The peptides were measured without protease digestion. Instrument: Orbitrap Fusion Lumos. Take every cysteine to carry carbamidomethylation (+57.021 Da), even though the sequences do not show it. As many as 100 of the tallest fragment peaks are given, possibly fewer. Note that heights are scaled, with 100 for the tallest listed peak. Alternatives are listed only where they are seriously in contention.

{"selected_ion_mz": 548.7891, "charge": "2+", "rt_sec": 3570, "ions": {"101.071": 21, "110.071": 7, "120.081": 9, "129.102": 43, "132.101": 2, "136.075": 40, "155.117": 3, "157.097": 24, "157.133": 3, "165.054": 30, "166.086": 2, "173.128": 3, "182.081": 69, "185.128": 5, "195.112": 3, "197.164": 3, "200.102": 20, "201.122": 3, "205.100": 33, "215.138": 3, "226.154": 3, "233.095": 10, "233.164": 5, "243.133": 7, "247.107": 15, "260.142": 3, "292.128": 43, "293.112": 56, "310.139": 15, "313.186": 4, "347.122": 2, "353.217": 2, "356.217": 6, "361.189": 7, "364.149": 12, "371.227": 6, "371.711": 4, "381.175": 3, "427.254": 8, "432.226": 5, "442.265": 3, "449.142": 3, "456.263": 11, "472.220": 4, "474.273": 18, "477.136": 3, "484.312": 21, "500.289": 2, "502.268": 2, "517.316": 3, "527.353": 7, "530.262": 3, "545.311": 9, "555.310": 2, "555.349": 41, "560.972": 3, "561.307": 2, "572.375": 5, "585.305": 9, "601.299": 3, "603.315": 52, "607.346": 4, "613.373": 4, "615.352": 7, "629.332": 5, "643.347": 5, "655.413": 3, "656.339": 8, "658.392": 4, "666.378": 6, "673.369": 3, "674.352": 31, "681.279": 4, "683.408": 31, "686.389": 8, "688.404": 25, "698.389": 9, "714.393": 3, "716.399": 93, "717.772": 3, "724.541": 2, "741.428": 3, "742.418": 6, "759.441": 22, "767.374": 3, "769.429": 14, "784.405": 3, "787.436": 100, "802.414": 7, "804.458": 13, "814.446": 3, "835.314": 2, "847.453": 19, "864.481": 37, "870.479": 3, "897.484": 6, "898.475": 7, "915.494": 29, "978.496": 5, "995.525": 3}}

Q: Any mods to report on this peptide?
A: Nope.

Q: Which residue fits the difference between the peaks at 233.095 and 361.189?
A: Gap of 128.094 observed, consistent with residue mass 128.095 for lysine (K).

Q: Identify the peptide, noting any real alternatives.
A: TMKLELAQY
Posterior probability: 99%
Other candidates: nothing close

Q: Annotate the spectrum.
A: immonium Q at 101.071, immonium Y at 136.075, LA-CO internal at 157.133, y1+ at 182.081, LA internal at 185.128, AQ internal at 200.102, a2+ at 205.100, LE-CO internal at 215.138, b2+ at 233.095, LE internal at 243.133, MK internal at 260.142, y2-H2O+ at 292.128, y2-NH3+ at 293.112, y2+ at 310.139, LAQ internal at 313.186, KLE-H2O internal at 353.217, LEL internal at 356.217, b3+ at 361.189, y3-NH3+ at 364.149, KLE internal at 371.227, y3+ at 381.175, LELA internal at 427.254, b4-H2O+ at 456.263, b4+ at 474.273, KLEL internal at 484.312, MKLE internal at 502.268, b5-H2O+ at 585.305, b5+ at 603.315, a6+ at 688.404, b6-H2O+ at 698.389, b6+ at 716.399, a7+ at 759.441, b7-H2O+ at 769.429, b7+ at 787.436, y7-NH3+ at 847.453, y7+ at 864.481, b8-H2O+ at 897.484, b8-NH3+ at 898.475, b8+ at 915.494, y8-NH3+ at 978.496, y8+ at 995.525

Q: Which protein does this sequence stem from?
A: ATP synthase F(1) complex subunit alpha, mitochondrial (ATP5F1A, P25705, Homo sapiens), residues 432 to 440.

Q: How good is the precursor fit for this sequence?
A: The calculated m/z equals 548.7890; accordingly, the error equals +0.2 ppm.

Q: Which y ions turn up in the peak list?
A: y1, y2, y3, y7 and y8.